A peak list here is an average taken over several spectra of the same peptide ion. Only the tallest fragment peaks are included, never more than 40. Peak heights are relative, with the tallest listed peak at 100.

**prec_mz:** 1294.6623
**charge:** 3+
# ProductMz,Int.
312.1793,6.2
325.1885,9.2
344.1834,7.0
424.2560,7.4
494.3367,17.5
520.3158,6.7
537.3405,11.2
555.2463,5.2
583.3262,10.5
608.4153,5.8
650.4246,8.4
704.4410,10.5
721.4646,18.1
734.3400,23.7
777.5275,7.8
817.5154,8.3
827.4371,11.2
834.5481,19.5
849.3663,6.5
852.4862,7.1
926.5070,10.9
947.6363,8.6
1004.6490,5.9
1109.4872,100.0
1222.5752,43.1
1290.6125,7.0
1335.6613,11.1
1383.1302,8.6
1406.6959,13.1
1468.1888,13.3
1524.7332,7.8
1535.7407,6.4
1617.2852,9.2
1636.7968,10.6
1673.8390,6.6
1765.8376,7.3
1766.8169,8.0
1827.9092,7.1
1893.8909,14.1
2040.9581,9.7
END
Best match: NLPVLLALIGIWYNNFFGAETEAILPYDQYMHR [99%]
Modified residues: none | Chemical formula: C184H269N43O48S | Matched intensity: 84% | Protein: Glucose-6-phosphate isomerase (pgi, P0A6T1)
Peak labels: y2 = 312.1793; y5 = 734.3400; y6 = 849.3663; y8 = 1109.4872; y8^2 = 555.2463; y9 = 1222.5752; y10 = 1335.6613; y11 = 1406.6959; y12 = 1535.7407; y13 = 1636.7968; y14 = 1765.8376; y16 = 1893.8909; y17 = 2040.9581; y22^2 = 1383.1302; y24^2 = 1468.1888; y25^2 = 1524.7332; y31^2 = 1827.9092; b3 = 325.1885; b4 = 424.2560; b5 = 537.3405; b6 = 650.4246; b7 = 721.4646; b8 = 834.5481; b9 = 947.6363; b10 = 1004.6490; b5-17 = 520.3158; b7-17 = 704.4410; b8-17 = 817.5154; int(PVLLA) = 494.3367; y14 M+1 = 1766.8169

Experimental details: The sample comes from Escherichia coli. Fragmentation technique: HCD.